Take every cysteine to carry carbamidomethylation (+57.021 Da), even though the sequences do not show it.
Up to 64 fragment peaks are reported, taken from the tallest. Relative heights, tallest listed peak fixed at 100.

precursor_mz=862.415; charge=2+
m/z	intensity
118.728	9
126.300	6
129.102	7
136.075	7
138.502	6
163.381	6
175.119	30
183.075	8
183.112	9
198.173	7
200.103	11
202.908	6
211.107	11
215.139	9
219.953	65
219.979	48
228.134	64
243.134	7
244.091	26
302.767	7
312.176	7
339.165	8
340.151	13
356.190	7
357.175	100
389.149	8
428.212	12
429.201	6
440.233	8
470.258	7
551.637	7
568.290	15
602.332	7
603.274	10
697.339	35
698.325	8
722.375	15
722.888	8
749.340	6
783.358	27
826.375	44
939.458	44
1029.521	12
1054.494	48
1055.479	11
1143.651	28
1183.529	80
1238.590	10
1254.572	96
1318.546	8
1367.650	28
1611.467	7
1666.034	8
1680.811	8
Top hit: LNELAEDIEEQQHR
Conf.: 0.99
Other contenders: -
Mods: none
Intensity explained: 63%
Bond coverage: 12 of 13
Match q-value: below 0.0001
Precursor neutral mass: 1722.815 Da
Fragment assignments:
175.119 y1
312.176 y2
440.233 y3
568.290 y4
697.339 y5
826.375 y6
939.458 y7
1054.494 y8
1183.529 y9
1254.572 y10
1367.650 y11
228.134 b2
357.175 b3
470.258 b4
211.107 b2-NH3
339.165 b3-H2O
340.151 b3-NH3
215.139 EL-CO internal
243.134 EL internal
244.091 NE internal
428.212 NELA internal

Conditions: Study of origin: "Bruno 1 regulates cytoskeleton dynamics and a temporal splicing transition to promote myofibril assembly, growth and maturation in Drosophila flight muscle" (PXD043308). The sample originates from Drosophila melanogaster. Conditions of this sample: material: flight muscle. Protein cleavage by trypsin. Recorded with HCD fragmentation (instrument: Q Exactive HF).